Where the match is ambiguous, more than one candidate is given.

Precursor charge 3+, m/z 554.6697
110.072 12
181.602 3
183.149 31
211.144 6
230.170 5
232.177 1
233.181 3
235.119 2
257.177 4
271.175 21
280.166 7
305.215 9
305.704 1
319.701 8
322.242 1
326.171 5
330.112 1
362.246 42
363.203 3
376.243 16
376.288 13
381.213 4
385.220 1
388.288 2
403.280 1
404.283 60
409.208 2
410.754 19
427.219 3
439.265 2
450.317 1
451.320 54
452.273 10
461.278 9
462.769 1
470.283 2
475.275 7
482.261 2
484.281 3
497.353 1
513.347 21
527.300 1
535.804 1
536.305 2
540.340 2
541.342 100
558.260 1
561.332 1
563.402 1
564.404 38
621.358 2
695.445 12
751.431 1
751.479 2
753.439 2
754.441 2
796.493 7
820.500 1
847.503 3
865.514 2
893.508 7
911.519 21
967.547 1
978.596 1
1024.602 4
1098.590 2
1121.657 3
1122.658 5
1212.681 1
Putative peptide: [+304.2071]-VHPIS[+27.9949]TMIK[+304.2071] (80%); alternatively [+304.2071]-VHPIST[+27.9949]MIK[+304.2071] (10%)
From protein: L-lactate dehydrogenase A chain (Ldha, P06151)
Protein positions: 270-278
Taxon: Mus musculus
Neutral mass: 1660.987 Da
Fragment annotation under the best match: [(541.342, "b2+"), (404.283, "b1+"), (451.320, "y1+"), (564.404, "y2+"), (183.149, "int PI-CO"), (271.175, "b2++"), (911.519, "y5+"), (513.347, "a2+"), (376.243, "b4++"), (376.288, "a1+"), (695.445, "y3+"), (110.072, "immonium H"), (305.215, "whole tag"), (319.701, "b3++"), (796.493, "y4+"), (893.508, "y5-H2O+"), (475.275, "b6-H2O++"), (211.144, "int PI"), (1122.658, "y7+ isotope"), (326.171, "int PIS[+27.9949]"), (1024.602, "y6+"), (1121.657, "y7+"), (427.219, "int PIS[+27.9949]T"), (484.281, "b6++"), (235.119, "int HP"), (751.479, "b4+"), (1098.590, "b7+"), (967.547, "b6+"), (558.260, "int PIS[+27.9949]TM"), (561.332, "y7++")]

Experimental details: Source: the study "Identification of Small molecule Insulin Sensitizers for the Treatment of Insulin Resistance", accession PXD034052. Sample from Mus musculus. Experimental condition: multiplex: pooled TMTpro-16plex channels of mixed experimental conditions. The proteins had been digested by trypsin. Measured on Orbitrap Eclipse (HCD).